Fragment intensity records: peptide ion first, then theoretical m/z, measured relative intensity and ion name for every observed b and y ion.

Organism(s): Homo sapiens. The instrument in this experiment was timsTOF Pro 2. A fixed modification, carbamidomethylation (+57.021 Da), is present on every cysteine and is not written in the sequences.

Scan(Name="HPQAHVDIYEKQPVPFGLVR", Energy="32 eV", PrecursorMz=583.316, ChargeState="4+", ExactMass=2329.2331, ms2=[(274.187,63,"y2+"),(286.140,69,"b5++"),(344.711,53,"y6++"),(393.188,100,"b7++"),(434.215,63,"b4+"),(444.293,13,"y4+"),(449.730,35,"b8++"),(531.262,40,"b9++"),(571.274,39,"b5+"),(591.361,63,"y5+"),(595.783,27,"b10++"),(688.414,93,"y6+"),(787.482,15,"y7+"),(884.535,60,"y8+"),(898.453,28,"b8+"),(1061.516,16,"b9+"),(1190.559,35,"b10+")])

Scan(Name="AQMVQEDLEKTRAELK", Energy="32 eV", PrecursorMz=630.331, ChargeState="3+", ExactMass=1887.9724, ms2=[(200.103,18,"b2+"),(260.197,23,"y2+"),(331.143,39,"b3+"),(430.212,10,"b4+"),(460.277,36,"y4+"),(544.327,55,"y9++"),(601.841,34,"y10++"),(616.378,19,"y5+"),(666.362,30,"y11++"),(687.313,33,"b6+"),(715.359,9,"b12++"),(717.425,38,"y6+"),(730.391,56,"y12++"),(779.925,36,"y13++"),(845.446,100,"y14++"),(845.520,9,"y7+"),(909.475,21,"y15++"),(974.563,70,"y8+"),(1087.647,37,"y9+"),(1202.674,20,"y10+"),(1331.717,44,"y11+")])

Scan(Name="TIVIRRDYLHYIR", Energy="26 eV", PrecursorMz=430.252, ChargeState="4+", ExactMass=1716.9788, ms2=[(288.203,43,"y2+"),(294.666,14,"y4++"),(370.250,40,"b6++"),(427.292,25,"b4+"),(427.764,100,"b7++"),(432.740,53,"y6++"),(451.266,90,"y3+"),(509.296,37,"b8++"),(565.838,16,"b9++"),(588.325,36,"y4+"),(634.367,43,"b10++"),(701.409,7,"y5+"),(864.473,13,"y6+")])

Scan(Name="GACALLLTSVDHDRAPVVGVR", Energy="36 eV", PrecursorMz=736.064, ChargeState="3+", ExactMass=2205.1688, ms2=[(274.187,26,"y2+"),(289.096,100,"b3+"),(360.134,32,"b4+"),(427.272,40,"y8++"),(473.218,35,"b5+"),(553.315,52,"y10++"),(586.302,22,"b6+"),(610.828,19,"y11++"),(626.398,21,"y6+"),(660.363,40,"y12++"),(697.436,37,"y7+"),(699.386,46,"b7+"),(703.879,37,"y13++"),(754.402,43,"y14++"),(800.433,12,"b8+"),(810.944,54,"y15++"),(853.537,19,"y8+"),(867.487,65,"y16++"),(887.466,11,"b9+"),(924.029,51,"y17++"),(959.547,57,"y18++"),(968.564,9,"y9+"),(1039.562,18,"y19++")])

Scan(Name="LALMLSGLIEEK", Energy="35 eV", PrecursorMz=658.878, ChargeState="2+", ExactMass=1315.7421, ms2=[(298.213,70,"b3+"),(405.198,100,"y3+"),(429.253,51,"b4+"),(518.282,45,"y4+"),(688.388,80,"y6+"),(775.420,34,"y7+"),(888.504,53,"y8+"),(1019.544,62,"y9+"),(1132.628,73,"y10+")])

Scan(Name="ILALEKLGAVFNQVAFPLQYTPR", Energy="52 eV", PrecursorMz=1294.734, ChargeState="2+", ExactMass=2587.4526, ms2=[(540.339,49,"b5+"),(781.518,93,"b7+"),(874.478,100,"y7+"),(909.577,24,"b9+"),(1021.547,22,"y8+"),(1433.754,24,"y12+")])

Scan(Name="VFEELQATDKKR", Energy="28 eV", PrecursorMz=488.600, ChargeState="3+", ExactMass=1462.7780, ms2=[(376.187,39,"b3+"),(423.743,20,"y7++"),(431.309,66,"y3+"),(480.285,75,"y8++"),(544.807,39,"y9++"),(546.336,10,"y4+"),(609.328,100,"y10++"),(645.340,44,"b11++"),(647.383,18,"y5+"),(682.862,30,"y11++"),(718.421,54,"y6+"),(846.479,94,"y7+"),(959.563,21,"y8+"),(1217.648,17,"y10+")])